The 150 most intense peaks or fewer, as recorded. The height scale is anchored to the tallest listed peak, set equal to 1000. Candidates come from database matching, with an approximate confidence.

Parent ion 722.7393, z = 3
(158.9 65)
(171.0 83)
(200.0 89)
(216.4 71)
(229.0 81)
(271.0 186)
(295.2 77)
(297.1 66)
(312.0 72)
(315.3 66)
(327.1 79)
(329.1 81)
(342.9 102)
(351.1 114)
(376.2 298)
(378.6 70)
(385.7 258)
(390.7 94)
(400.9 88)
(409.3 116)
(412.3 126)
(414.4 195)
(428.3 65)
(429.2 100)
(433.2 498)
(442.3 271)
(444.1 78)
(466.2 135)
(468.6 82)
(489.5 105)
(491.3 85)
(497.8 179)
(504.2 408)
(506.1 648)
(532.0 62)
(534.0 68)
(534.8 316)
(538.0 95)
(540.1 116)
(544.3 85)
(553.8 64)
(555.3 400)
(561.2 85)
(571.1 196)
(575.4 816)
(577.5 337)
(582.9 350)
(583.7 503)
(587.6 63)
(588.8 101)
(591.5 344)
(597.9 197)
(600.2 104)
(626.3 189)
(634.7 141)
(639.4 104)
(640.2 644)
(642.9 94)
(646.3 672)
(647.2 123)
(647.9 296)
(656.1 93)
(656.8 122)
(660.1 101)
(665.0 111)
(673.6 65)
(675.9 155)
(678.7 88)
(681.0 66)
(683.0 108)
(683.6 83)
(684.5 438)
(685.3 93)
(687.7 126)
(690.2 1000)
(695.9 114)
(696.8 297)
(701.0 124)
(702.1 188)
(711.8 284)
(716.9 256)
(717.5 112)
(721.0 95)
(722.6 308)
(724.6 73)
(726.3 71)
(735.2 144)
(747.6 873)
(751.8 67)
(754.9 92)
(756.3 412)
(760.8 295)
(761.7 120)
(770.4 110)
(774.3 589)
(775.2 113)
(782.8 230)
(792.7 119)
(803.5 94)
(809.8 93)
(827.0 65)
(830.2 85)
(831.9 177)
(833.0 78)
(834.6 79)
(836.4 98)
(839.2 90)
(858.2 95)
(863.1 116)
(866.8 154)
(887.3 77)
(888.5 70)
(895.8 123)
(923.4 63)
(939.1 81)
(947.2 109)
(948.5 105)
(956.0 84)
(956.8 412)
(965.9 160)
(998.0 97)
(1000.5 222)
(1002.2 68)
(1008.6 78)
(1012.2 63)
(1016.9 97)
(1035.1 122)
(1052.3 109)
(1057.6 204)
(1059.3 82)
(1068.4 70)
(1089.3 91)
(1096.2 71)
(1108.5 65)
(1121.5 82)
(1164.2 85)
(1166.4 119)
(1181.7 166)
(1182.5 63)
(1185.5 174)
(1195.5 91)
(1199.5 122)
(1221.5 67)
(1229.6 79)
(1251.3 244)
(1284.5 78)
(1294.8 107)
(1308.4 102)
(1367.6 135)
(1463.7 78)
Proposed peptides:
* (tmt)-LSRDS(ph)LQGLIQAAAGK(tmt) (prob. 0.75)
* (tmt)-LS(ph)RDSLQGLIQAAAGK(tmt) (prob. 0.20)
Species: Homo sapiens
Fragment ions for the first candidate: y1 at 376.2, b5-H3PO4++ at 385.7, y2 at 433.2, b6-H3PO4++ at 442.3, y7++ at 444.1, b6++ at 491.3, y3 at 504.2, b7-H3PO4++ at 506.1, b8-H3PO4++ at 534.8, b7++ at 555.3, y4 at 575.4, b8++ at 583.7, b9-H3PO4++ at 591.5, b9++ at 640.2, y5 at 646.3, y5 isotope at 647.2, b10-H3PO4++ at 647.9, y12-H3PO4++ at 684.5, precursor-H3PO4+++ at 690.2, b10++ at 696.8, precursor-H2O+++ at 716.9, b12-H3PO4++ at 747.6, b11-H2O++ at 751.8, y6-H2O at 756.3, b11++ at 760.8, b5-H3PO4 at 770.4, y6 at 774.3, y6 isotope at 775.2, b13++ at 831.9, b15++ at 895.8, y8 at 1000.5, y9 at 1057.6, b8 at 1166.4, y10 at 1185.5

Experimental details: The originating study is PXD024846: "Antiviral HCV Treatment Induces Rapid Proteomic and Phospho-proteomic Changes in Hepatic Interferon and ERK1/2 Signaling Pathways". Sample origin: Homo sapiens. The sample: material: liver biopsy; clinical group: chronic hepatitis C virus infection; treatment: before and after direct-acting antiviral therapy mixed in TMT plex. The instrument in this experiment was Orbitrap Fusion. Low-resolution MS/MS; allow 0.5 m/z on fragment masses.